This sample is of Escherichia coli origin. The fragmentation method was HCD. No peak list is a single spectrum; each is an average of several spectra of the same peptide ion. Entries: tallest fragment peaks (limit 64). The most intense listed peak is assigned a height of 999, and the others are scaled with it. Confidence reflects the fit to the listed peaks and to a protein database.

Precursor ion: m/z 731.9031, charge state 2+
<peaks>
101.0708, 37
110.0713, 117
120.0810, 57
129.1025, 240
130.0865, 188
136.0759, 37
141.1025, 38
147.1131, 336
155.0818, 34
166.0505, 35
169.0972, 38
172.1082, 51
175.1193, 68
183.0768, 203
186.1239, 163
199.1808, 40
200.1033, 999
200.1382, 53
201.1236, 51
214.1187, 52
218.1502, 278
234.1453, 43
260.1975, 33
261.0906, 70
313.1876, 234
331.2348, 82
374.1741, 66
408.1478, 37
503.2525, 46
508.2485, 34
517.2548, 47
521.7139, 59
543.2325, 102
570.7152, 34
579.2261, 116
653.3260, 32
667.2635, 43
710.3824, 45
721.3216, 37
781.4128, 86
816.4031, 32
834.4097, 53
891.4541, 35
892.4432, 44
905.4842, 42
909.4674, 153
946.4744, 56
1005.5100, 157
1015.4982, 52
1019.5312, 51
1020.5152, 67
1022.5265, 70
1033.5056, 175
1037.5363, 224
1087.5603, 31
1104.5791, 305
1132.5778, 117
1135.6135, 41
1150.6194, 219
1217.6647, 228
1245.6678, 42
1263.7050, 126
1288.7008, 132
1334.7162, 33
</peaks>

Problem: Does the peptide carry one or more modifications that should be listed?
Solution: Yes, it is modified: a sodium ion in place of a proton on the C-terminus.

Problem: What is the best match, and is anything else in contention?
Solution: AQIIQQAGNSVLAK, carrying a sodium ion in place of a proton (+21.982 Da) at an undetermined site
How sure: 0.99

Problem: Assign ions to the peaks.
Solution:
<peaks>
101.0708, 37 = immonium Q
110.0713, 117 = ?
120.0810, 57 = ?
129.1025, 240 = ?
130.0865, 188 = ?
136.0759, 37 = ?
141.1025, 38 = ?
147.1131, 336 = ?
155.0818, 34 = ?
166.0505, 35 = ?
169.0972, 38 = y1+
172.1082, 51 = a2+
175.1193, 68 = ?
183.0768, 203 = b2-NH3+
186.1239, 163 = ?
199.1808, 40 = ?
200.1033, 999 = b2+
200.1382, 53 = ?
201.1236, 51 = ?
214.1187, 52 = ?
218.1502, 278 = ?
234.1453, 43 = ?
260.1975, 33 = ?
261.0906, 70 = ?
313.1876, 234 = b3+
331.2348, 82 = ?
374.1741, 66 = ?
408.1478, 37 = ?
503.2525, 46 = ?
508.2485, 34 = ?
517.2548, 47 = ?
521.7139, 59 = ?
543.2325, 102 = ?
570.7152, 34 = ?
579.2261, 116 = ?
653.3260, 32 = ?
667.2635, 43 = ?
710.3824, 45 = y7+
721.3216, 37 = ?
781.4128, 86 = y8+
816.4031, 32 = ?
834.4097, 53 = ?
891.4541, 35 = ?
892.4432, 44 = y9-NH3+
905.4842, 42 = ?
909.4674, 153 = ?
946.4744, 56 = ?
1005.5100, 157 = ?
1015.4982, 52 = ?
1019.5312, 51 = y10-H2O+
1020.5152, 67 = y10-NH3+
1022.5265, 70 = ?
1033.5056, 175 = ?
1037.5363, 224 = y10+
1087.5603, 31 = ?
1104.5791, 305 = ?
1132.5778, 117 = ?
1135.6135, 41 = ?
1150.6194, 219 = y11+
1217.6647, 228 = ?
1245.6678, 42 = ?
1263.7050, 126 = y12+
1288.7008, 132 = ?
1334.7162, 33 = ?
</peaks>

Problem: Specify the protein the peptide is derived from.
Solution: Flagellin (fliC, P04949), residues 471 to 484.

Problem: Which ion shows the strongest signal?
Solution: What appears at m/z 200.1033 is b2+, namely the first 2 residues (AQ), charge 1+.

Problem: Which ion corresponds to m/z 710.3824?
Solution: m/z: 710.3824 | Ion: y7+ | Description: the last 7 residues (GNSVLAK), charge 1+

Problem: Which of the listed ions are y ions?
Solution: y1, y7, y8, y10, y11 and y12.